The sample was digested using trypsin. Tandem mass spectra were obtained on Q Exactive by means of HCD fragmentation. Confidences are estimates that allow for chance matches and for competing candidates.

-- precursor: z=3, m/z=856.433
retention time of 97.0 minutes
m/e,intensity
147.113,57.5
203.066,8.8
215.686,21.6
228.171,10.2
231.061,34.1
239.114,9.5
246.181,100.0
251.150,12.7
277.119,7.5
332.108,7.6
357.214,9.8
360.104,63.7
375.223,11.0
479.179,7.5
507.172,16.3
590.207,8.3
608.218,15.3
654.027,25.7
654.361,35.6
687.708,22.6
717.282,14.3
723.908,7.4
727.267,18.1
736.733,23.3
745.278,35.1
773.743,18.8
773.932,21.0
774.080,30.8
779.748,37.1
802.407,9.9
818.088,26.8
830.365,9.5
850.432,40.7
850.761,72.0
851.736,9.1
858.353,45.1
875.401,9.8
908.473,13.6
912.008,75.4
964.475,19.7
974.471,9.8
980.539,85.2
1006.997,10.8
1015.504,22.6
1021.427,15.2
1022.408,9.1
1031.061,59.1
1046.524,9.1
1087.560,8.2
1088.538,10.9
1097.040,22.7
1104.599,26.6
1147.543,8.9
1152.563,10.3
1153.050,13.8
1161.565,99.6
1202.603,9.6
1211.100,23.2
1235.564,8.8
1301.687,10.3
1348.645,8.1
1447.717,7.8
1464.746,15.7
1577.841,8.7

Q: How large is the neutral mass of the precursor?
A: 2566.277 Da, the result of (m/z minus 1.00728) times 3.

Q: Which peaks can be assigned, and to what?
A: 147.113: y1+ | 246.181: y2+ | 375.223: y3+ | 964.475: y8+ | 773.932: y13++ | 912.008: y15++ | 980.539: y16++ | 1031.061: y17++ | 1104.599: y18++ | 736.733: y18+++ | 779.748: y19+++ | 818.088: y20+++ | 231.061: b2+ | 360.104: b3+ | 507.172: b4+ | 608.218: b5+ | 745.278: b6+ | 858.353: b7+ | 1021.427: b8+ | 1235.564: b10+ | 1348.645: b11+ | 1447.717: b12+ | 802.407: b13++ | 1015.504: b17++ | 1097.040: b18++ | 1161.565: b19++ | 1211.100: b20++ | 228.171: y2-H2O+ | 357.214: y3-H2O+ | 1202.603: y10-NH3+ | 590.207: b5-H2O+ | 727.267: b6-H2O+ | 1006.997: b17-NH3++ | 1152.563: b19-H2O++ | 1153.050: b19-NH3++ | 203.066: a2+ | 332.108: a3+ | 479.179: a4+ | 717.282: a6+ | 830.365: a7+ | 850.432: prec-H2O+++ | 850.761: prec-NH3+++ | 239.114: internal-TH | 251.150: internal-HL | 277.119: internal-EF

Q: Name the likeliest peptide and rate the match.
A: DDEFTHLYTLIVRPNNTYEVK [99%]